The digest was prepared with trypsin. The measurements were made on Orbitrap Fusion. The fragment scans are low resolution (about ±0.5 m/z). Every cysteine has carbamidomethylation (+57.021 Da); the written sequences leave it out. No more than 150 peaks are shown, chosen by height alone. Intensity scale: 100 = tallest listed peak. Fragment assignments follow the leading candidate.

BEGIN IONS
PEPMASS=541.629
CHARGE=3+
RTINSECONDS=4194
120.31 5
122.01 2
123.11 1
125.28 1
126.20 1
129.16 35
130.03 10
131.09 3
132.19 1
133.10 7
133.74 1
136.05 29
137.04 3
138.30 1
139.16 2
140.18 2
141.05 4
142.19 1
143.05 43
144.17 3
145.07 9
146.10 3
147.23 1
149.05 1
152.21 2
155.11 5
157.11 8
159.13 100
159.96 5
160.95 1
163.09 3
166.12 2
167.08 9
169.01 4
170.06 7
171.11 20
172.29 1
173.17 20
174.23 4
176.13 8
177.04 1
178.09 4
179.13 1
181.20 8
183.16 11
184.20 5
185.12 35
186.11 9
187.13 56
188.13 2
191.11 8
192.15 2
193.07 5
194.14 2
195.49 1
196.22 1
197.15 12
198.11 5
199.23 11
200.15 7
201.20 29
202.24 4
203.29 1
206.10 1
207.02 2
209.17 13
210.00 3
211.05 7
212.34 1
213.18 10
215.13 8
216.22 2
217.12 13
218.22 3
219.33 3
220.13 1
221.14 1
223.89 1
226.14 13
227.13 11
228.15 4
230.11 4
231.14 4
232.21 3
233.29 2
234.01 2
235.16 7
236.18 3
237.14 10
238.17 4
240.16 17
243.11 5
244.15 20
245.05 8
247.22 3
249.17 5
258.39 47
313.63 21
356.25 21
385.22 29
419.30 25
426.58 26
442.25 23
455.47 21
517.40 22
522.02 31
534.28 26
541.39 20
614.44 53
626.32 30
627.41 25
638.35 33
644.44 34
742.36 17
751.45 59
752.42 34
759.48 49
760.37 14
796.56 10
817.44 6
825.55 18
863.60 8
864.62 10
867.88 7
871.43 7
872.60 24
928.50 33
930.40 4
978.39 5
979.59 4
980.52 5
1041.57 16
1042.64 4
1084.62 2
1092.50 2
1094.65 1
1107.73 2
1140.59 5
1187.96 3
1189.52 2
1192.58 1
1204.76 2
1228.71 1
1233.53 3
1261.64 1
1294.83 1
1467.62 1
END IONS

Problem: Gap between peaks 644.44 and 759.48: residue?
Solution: The residue mass of aspartate (D) is 115.03, which matches the gap of 115.04.

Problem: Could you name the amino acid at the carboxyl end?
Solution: R = arginine.

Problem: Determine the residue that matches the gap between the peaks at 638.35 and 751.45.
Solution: A residue mass of 113.08, that of leucine or isoleucine (L/I), matches the observed gap of 113.10.

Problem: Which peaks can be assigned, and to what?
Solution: 419.30 is y3; 644.44 is y5; 759.48 is y6; 872.60 is y7; 638.35 is b6; 751.45 is b7; 864.62 is b8; 1107.73 is b10; 626.32 is y5-18; 742.36 is y6-17; 183.16 is b2-17; 136.05 is imm. Y; 752.42 is b7 M+1; 760.37 is y6 M+1

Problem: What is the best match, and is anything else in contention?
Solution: KAFGAYLIDQPLMR (0.99)

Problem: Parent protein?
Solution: Acyl-CoA dehydrogenase (MSMEG_1387, A0QS85), residues 329 to 342.

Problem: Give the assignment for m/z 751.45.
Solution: What appears at m/z 751.45 is b7, namely the first 7 residues (KAFGAYL), charge 1+.